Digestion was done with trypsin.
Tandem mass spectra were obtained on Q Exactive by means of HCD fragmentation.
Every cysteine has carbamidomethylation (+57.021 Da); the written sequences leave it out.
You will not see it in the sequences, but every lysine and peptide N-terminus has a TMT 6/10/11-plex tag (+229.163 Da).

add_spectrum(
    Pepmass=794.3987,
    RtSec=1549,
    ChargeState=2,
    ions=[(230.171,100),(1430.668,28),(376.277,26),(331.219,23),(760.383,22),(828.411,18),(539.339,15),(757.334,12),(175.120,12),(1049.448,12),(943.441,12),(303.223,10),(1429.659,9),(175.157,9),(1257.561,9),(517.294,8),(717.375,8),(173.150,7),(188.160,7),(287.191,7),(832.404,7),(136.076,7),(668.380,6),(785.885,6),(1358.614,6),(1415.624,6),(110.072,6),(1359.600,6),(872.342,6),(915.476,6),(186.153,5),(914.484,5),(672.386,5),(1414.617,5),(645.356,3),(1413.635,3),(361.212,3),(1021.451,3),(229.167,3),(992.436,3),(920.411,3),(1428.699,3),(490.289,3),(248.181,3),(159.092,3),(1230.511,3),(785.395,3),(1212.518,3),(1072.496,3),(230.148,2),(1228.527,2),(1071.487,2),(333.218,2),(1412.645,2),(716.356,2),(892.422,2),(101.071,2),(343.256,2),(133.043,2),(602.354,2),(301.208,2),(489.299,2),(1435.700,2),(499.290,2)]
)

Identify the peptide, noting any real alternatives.
TWQDCEYK
Assignment confidence: 0.99
Close rivals: none in contention

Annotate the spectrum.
{"101.071": "imm. Q", "133.043": "imm. C(cam)", "136.076": "imm. Y", "159.092": "imm. W", "230.171": "tag ion", "303.223": "a1", "331.219": "b1", "376.277": "y1", "489.299": "a2", "499.290": "b2-H2O", "517.294": "b2", "539.339": "y2", "645.356": "b3", "668.380": "y3", "760.383": "b4", "785.395": "precursor-H2O^2+", "785.885": "precursor-NH3^2+", "828.411": "y4", "892.422": "a5", "920.411": "b5", "943.441": "y5", "1049.448": "b6", "1071.487": "y6", "1072.496": "y6 isotope", "1212.518": "b7", "1257.561": "y7"}

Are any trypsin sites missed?
It has none.

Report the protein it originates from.
Kininogen-1 (KNG1, P01042), residues 90 to 97.

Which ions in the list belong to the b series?
b1, b2, b3, b4, b5, b6 and b7.